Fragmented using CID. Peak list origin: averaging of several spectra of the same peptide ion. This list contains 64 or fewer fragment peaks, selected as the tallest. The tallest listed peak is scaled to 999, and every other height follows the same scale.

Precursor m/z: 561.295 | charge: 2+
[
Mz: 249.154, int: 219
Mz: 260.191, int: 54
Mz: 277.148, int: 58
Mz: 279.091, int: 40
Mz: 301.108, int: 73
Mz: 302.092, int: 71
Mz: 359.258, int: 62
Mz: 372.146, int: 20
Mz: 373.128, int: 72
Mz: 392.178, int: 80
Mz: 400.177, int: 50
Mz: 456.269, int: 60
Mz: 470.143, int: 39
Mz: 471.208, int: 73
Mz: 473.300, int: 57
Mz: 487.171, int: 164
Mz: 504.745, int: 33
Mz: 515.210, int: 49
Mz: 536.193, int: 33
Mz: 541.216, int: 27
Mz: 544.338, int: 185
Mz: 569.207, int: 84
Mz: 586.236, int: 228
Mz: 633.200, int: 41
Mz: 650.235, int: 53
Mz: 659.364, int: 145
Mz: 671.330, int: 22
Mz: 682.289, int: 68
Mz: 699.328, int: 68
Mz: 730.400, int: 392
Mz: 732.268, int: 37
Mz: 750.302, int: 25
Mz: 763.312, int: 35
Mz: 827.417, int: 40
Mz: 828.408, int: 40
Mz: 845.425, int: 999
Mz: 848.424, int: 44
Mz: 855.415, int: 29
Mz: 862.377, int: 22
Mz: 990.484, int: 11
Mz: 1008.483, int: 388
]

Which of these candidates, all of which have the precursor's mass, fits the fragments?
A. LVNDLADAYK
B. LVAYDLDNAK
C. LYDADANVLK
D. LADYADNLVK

Answer: C (LYDADANVLK). Matches among the b and y ions: 2 for A, 2 for B, 13 for C and 6 for D.

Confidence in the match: near certain, 99%
Peak identities: 249.154 [a2+], 260.191 [y2+], 277.148 [b2+], 279.091 [internal YD], 301.108 [internal DAN], 302.092 [internal DAD], 359.258 [y3+], 372.146 [internal ADAN], 373.128 [internal DADA], 392.178 [b3+], 400.177 [internal DANV], 456.269 [y4-NH3+], 473.300 [y4+], 504.745 [y9++], 544.338 [y5+], 659.364 [y6+], 730.400 [y7+], 763.312 [b7+], 827.417 [y8-H2O+], 828.408 [y8-NH3+], 845.425 [y8+], 862.377 [b8+], 990.484 [y9-H2O+], 1008.483 [y9+]